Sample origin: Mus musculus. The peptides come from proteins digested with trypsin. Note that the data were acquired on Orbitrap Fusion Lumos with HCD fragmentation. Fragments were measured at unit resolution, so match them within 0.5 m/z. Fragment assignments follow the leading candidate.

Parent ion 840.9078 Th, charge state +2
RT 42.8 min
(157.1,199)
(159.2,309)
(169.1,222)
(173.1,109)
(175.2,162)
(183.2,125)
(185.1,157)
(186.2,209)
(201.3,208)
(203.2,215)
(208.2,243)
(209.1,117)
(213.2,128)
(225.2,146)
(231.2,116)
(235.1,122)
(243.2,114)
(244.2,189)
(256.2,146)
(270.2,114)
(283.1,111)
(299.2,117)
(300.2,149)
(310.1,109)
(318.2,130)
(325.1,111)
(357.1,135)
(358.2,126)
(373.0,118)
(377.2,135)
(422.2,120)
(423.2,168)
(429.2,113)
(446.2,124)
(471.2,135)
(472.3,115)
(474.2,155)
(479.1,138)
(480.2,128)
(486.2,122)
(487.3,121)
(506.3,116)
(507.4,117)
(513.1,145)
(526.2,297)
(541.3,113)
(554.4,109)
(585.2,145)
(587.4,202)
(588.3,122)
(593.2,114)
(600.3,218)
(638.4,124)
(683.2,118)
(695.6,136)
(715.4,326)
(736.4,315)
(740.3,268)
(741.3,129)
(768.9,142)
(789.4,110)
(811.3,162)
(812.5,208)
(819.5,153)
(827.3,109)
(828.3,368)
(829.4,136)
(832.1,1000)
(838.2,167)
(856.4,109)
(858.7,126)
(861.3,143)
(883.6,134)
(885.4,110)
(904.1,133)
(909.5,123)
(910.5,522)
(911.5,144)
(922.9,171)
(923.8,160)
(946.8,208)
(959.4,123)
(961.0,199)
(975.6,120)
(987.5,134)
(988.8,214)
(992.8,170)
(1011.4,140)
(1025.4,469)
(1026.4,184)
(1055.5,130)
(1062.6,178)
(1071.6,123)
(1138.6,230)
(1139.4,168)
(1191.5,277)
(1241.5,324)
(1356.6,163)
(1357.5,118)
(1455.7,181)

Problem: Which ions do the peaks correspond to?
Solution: {"y4": 506.3, "y6": 740.3, "y8": 910.5, "y9": 1025.4, "y10": 1138.6, "y11": 1241.5, "y12": 1356.6, "y13": 1455.7, "b3": 325.1, "b8": 828.3, "y1-18": 157.1, "b4-18": 422.2, "b5-17": 526.2, "b8-17": 811.3, "precursor-18(2+)": 832.1, "y6+i": 741.3, "b8+i": 829.4, "y8+i": 911.5, "y9+i": 1026.4, "y10+i": 1139.4, "y12+i": 1357.5}

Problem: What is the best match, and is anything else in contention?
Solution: QPVDCLDGLYALMSR
Certainty: near certain, 99%